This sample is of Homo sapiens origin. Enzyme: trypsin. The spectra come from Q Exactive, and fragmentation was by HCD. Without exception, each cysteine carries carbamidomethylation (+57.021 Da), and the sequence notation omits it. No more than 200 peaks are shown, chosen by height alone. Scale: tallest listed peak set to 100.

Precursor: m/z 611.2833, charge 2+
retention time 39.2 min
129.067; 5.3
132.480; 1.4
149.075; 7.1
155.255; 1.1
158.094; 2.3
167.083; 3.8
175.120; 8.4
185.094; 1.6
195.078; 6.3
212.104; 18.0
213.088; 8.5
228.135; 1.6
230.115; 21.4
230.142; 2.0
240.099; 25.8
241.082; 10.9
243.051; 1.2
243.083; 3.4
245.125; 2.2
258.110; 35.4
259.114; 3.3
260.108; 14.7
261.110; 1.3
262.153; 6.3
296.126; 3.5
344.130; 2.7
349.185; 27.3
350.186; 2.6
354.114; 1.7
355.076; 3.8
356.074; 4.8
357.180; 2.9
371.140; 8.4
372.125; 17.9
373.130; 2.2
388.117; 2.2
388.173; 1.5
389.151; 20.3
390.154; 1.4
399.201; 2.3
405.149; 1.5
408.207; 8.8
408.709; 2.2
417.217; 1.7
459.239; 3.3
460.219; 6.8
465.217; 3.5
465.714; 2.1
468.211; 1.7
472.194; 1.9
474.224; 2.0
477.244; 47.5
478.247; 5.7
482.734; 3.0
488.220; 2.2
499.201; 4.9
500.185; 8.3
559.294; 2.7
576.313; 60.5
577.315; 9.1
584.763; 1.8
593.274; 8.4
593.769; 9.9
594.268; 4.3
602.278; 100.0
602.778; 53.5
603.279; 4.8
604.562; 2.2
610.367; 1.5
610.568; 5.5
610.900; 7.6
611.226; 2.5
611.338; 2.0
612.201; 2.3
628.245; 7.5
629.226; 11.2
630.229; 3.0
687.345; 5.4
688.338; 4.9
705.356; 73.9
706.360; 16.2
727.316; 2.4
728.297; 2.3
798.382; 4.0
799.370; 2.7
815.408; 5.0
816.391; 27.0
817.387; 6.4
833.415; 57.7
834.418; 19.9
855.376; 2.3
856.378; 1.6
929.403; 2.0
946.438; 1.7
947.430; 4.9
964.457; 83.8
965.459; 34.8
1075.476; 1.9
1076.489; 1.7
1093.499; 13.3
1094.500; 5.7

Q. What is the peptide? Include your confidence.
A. QEMQEVQSSR
Probability correct: 0.99
Close rivals: none

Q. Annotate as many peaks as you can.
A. [(158.094, "y1-NH3"), (175.120, "y1"), (228.135, "int(VQ)"), (230.115, "a2"), (240.099, "b2-H2O"), (241.082, "b2-NH3"), (245.125, "y2-NH3"), (258.110, "b2"), (259.114, "b2 isotope"), (260.108, "int(MQ)"), (261.110, "int(MQ) isotope"), (262.153, "y2"), (349.185, "y3"), (350.186, "y3 isotope"), (357.180, "int(QEV)"), (371.140, "b3-H2O"), (372.125, "b3-NH3"), (373.130, "b3-NH3 isotope"), (389.151, "b3"), (390.154, "b3 isotope"), (408.207, "y7-H2O²⁺"), (408.709, "y7-H2O²⁺ isotope"), (459.239, "y4-H2O"), (460.219, "y4-NH3"), (474.224, "y8-NH3²⁺"), (477.244, "y4"), (478.247, "y4 isotope"), (482.734, "y8²⁺"), (488.220, "int(MQEV)"), (499.201, "b4-H2O"), (500.185, "b4-NH3"), (576.313, "y5"), (577.315, "y5 isotope"), (602.278, "precursor-H2O²⁺"), (602.778, "precursor-H2O²⁺ isotope"), (603.279, "precursor-H2O²⁺ 2nd isotope"), (628.245, "b5-H2O"), (629.226, "b5-NH3"), (630.229, "b5-NH3 isotope"), (687.345, "y6-H2O"), (705.356, "y6"), (706.360, "y6 isotope"), (727.316, "b6-H2O"), (728.297, "b6-NH3"), (815.408, "y7-H2O"), (816.391, "y7-NH3"), (817.387, "y7-NH3 isotope"), (833.415, "y7"), (834.418, "y7 isotope"), (855.376, "b7-H2O"), (856.378, "b7-H2O isotope"), (946.438, "y8-H2O"), (947.430, "y8-NH3"), (964.457, "y8"), (965.459, "y8 isotope"), (1093.499, "y9"), (1094.500, "y9 isotope")]

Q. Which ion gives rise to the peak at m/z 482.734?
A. The peak at m/z 482.734 is assigned to y8²⁺, which represents the last 8 residues (MQEVQSSR), charge 2+.